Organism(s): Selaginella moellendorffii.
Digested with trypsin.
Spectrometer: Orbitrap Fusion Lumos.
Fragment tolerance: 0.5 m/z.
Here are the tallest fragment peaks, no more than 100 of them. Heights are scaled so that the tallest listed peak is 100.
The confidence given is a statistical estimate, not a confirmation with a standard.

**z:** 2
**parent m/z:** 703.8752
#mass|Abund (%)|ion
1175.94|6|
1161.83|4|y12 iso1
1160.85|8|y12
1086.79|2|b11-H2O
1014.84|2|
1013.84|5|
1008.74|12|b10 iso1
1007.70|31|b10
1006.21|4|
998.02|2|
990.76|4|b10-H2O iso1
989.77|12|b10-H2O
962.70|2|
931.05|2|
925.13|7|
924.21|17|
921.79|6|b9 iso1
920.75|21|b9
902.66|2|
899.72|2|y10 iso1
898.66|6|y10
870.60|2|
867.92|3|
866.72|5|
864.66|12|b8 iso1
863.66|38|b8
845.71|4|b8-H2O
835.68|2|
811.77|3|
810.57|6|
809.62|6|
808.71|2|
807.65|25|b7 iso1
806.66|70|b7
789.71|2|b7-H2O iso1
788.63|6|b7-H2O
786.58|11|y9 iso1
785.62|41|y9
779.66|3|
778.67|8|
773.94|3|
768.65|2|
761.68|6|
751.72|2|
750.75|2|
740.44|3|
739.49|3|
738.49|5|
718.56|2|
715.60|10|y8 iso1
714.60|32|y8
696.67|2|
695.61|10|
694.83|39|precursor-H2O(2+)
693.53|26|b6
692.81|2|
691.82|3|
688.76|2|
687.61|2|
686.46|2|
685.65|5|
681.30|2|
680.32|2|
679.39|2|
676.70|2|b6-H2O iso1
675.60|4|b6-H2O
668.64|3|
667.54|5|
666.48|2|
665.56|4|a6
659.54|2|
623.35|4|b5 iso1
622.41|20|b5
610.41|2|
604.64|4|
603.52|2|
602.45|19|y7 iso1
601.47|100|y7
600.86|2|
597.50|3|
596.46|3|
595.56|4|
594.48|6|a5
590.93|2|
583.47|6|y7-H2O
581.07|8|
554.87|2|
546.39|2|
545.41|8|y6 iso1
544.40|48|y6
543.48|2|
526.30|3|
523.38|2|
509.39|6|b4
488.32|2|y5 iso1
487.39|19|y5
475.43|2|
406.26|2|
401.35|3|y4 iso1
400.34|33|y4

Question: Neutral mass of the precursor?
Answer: 1405.736 Da, where the mass equals 2 times (m/z − 1.00728).

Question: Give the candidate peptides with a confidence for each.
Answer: {"VFFDIAIGGSPAGR": "99%"}

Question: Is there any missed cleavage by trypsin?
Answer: Missed cleavages: none.